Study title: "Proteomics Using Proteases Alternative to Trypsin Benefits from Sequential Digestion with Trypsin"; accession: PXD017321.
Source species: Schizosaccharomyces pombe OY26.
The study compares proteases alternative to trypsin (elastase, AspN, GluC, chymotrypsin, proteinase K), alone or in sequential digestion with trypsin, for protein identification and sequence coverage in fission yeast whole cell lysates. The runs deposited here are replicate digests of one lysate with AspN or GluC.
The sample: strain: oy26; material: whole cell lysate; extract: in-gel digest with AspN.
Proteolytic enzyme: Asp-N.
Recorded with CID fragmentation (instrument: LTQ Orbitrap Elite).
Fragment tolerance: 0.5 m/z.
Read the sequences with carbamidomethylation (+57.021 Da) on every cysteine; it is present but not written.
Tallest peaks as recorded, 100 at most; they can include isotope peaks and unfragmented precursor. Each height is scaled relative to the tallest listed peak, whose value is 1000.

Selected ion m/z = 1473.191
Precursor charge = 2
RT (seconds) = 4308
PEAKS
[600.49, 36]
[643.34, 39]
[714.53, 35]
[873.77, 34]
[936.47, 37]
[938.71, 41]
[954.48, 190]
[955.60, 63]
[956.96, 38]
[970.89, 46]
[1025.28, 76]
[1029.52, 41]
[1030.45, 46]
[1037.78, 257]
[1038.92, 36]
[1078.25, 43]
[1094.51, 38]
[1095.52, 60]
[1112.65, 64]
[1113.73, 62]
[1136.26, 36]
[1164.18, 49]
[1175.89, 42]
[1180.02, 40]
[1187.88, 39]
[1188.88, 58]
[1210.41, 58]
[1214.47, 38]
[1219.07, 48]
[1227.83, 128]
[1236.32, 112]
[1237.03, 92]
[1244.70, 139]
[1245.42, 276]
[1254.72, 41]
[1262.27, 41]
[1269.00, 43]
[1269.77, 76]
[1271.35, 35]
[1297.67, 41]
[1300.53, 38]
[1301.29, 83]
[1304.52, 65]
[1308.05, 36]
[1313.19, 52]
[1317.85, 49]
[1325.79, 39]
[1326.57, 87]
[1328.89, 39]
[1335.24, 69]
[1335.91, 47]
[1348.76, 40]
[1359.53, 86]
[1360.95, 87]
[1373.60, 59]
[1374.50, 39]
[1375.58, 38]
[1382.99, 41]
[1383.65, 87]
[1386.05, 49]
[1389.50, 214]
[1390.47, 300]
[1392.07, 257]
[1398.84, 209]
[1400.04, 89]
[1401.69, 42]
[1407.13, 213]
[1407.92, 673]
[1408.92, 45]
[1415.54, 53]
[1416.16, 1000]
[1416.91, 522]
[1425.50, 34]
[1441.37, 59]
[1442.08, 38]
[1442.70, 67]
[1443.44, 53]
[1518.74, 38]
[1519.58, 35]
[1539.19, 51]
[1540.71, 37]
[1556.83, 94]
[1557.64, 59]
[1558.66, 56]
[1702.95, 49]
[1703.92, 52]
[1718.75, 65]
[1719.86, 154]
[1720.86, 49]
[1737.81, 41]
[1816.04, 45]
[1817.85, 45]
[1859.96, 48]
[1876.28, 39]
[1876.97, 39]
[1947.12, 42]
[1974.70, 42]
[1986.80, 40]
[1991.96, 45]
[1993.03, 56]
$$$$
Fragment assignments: y7-H2O 936.47 | y7 954.48 | y7 M+1 955.60 | y17++ 1037.78 | y9-H2O 1094.51 | y9-NH3 1095.52 | y9 1112.65 | b11 1227.83 | y21++ 1244.70 | b12-NH3 1297.67 | b23++ 1326.57 | y11 1389.50 | y24++ 1416.16 | y12 1518.74 | y12 M+1 1519.58 | b14 1556.83 | b14 M+1 1557.64 | y14 1718.75 | b15 1719.86 | b15 M+1 1720.86 | b18 1991.96 | b18 M+1 1993.03
First choice: DNVENGNEAKRSLEYNSAPNYRELY
Assignment confidence: 99%
Formula: C125H189N37O46 | Cleavages seen: 10 of 24 | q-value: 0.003 | Species: Schizosaccharomyces pombe | Neutral mass: 2944.367 Da | Residues the ladder does not order: N2-E4, N5-E8, A9-R11, S12-L13, S17-A18, P19-E23, L24-Y25